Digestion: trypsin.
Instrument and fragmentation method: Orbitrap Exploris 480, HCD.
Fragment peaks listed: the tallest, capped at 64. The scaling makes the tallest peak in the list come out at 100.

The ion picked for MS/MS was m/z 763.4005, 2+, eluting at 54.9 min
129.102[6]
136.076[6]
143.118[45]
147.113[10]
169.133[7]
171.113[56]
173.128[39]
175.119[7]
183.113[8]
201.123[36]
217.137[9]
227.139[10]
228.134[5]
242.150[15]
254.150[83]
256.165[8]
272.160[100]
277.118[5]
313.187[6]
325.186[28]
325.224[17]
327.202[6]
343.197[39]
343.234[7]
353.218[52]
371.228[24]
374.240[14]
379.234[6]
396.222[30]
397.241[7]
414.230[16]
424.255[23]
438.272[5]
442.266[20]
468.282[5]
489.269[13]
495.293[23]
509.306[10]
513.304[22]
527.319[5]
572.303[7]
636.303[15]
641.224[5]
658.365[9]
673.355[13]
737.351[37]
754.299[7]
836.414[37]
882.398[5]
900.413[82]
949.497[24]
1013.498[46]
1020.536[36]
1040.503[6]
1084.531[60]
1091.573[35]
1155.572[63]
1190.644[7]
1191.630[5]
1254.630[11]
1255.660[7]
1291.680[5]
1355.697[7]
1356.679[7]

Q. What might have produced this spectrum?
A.
1) AVTVAAIYTM(ox)DNIK (confidence 99%)

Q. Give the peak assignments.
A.
* 147.11 = y1
* 374.24 = y3
* 489.27 = y4
* 636.30 = y5
* 737.35 = y6
* 900.41 = y7
* 1013.50 = y8
* 1084.53 = y9
* 1155.57 = y10
* 1254.63 = y11
* 1355.70 = y12
* 171.11 = b2
* 272.16 = b3
* 371.23 = b4
* 442.27 = b5
* 513.30 = b6
* 129.10 = y1-H2O
* 572.30 = y5-CH4SO
* 673.36 = y6-CH4SO
* 836.41 = y7-CH4SO
* 882.40 = y7-H2O
* 949.50 = y8-CH4SO
* 1020.54 = y9-CH4SO
* 1091.57 = y10-CH4SO
* 1190.64 = y11-CH4SO
* 254.15 = b3-H2O
* 353.22 = b4-H2O
* 424.26 = b5-H2O
* 495.29 = b6-H2O
* 143.12 = a2
* 343.23 = a4
* 173.13 = int VT-CO
* 183.11 = int VT-H2O
* 201.12 = int VT
* 228.13 = int NI
* 242.15 = int VAA
* 256.17 = int AAI
* 343.20 = int TVAA
* 136.08 = immonium Y

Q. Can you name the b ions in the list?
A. b2, b3, b4, b5 and b6.

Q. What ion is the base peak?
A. The ion b3 accounts for m/z 272.160: the first 3 residues (AVT), charge 1+.

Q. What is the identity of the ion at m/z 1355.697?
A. What appears at m/z 1355.697 is y12, namely the last 12 residues (TVAAIYTMDNIK), charge 1+.

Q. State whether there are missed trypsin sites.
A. None present.